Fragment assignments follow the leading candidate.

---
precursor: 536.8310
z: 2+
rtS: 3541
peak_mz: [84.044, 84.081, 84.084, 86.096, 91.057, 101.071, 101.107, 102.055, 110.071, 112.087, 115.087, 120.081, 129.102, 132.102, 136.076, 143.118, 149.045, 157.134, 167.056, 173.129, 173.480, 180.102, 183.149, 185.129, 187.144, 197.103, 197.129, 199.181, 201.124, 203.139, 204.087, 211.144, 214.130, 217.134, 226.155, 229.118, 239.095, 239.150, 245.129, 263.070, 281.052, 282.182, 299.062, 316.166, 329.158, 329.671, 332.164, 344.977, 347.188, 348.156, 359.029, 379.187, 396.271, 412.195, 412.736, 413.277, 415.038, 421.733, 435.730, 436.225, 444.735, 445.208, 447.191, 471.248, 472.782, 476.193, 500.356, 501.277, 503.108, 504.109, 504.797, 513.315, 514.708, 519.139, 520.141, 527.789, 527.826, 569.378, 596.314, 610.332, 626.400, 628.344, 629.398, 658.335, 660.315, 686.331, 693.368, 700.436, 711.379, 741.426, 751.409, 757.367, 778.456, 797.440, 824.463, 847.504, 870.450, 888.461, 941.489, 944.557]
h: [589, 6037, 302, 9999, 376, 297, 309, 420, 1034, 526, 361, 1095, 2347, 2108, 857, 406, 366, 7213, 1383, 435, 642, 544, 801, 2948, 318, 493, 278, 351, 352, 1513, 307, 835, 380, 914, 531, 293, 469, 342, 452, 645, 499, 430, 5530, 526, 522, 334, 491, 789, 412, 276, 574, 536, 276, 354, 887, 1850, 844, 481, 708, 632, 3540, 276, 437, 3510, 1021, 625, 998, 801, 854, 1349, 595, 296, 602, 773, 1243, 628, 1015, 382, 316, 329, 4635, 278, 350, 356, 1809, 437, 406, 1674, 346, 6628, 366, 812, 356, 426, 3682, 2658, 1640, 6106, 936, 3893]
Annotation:
ion	m/z
y1	132.102
y4	500.356
y5	629.398
y6	700.436
y7	847.504
y8	944.557
y8(2+)	472.782
b2	226.155
a1	101.107
precursor-H2O(2+)	527.826
int. PFA	316.166
int. FAE	348.156
int. PFAE	445.208
Imm-E-H2O	84.044
Imm-K-NH3	84.081
Imm-L/I	86.096
Imm-E	102.055
Imm-R-NH3	112.087
Imm-F	120.081
Interpretation: KPFAEVRIL
How sure: secure
Modified residues: none | Chemical formula: C51H85N13O12 | Monoisotopic mass: 1071.6441 Da | Precursor mass error: +3.1 ppm | Explained intensity: 28% | Bonds covered: 6 of 8 | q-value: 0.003 | From protein: Peptidyl-prolyl cis-trans isomerase G (PPIG, Q13427) | Protein positions: 164-172 | Taxon: Homo sapiens | Order not shown by the fragments: V6-I8

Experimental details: Origin (species): Homo sapiens. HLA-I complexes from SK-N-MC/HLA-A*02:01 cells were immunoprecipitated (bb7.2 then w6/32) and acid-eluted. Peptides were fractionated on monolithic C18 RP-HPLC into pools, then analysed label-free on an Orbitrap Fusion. Sample conditions: run type: fraction series; strain: SK-N-MC expressing HLA-A*02:01; material: cells; health: Ewing sarcoma; treatment: interferon gamma; dose: 100 IU/mL; time: 24 h; extract: HLA class I peptides (bb7.2 immunoprecipitation); fraction: 4. No protease step here; the peptides were measured undigested. Recorded with HCD fragmentation (instrument: Orbitrap Fusion).